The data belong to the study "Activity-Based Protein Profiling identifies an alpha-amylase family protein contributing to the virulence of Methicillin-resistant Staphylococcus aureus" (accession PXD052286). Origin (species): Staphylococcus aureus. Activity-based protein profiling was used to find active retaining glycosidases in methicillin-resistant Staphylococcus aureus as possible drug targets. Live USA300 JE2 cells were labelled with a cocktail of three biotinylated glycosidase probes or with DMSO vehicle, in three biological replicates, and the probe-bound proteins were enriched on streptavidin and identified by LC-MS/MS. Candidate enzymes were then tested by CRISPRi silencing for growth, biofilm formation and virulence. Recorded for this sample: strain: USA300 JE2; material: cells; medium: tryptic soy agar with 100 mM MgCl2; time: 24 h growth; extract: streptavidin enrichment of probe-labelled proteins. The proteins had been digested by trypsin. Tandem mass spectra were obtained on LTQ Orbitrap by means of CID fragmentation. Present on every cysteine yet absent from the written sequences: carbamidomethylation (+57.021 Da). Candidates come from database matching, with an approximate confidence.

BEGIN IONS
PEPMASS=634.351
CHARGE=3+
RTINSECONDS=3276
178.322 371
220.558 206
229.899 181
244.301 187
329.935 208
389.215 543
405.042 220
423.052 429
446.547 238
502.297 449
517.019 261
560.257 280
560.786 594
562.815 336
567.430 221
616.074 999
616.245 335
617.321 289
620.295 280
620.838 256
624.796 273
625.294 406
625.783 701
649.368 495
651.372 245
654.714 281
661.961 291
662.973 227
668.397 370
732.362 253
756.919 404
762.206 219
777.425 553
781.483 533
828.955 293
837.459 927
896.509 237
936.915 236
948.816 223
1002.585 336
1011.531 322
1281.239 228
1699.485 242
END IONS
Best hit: NIDVLLIDDIQFIQNK
Chance of being right: 0.99
Molecular formula: C86H141N21O27; Theoretical neutral mass: 1900.0306 Da; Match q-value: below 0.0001; Precursor neutral mass: 1900.031 Da; Residues whose order the peaks leave open: N1-I2, D3-L6, Q14-K16
Assigned peaks: 389.215 (y3), 502.297 (y4), 560.786 (y9++), 617.321 (y10++), 649.368 (y5), 651.372 (b6-NH3), 668.397 (b6), 777.425 (y6), 781.483 (b7), 837.459 (y14++), 896.509 (b8), 1011.531 (b9)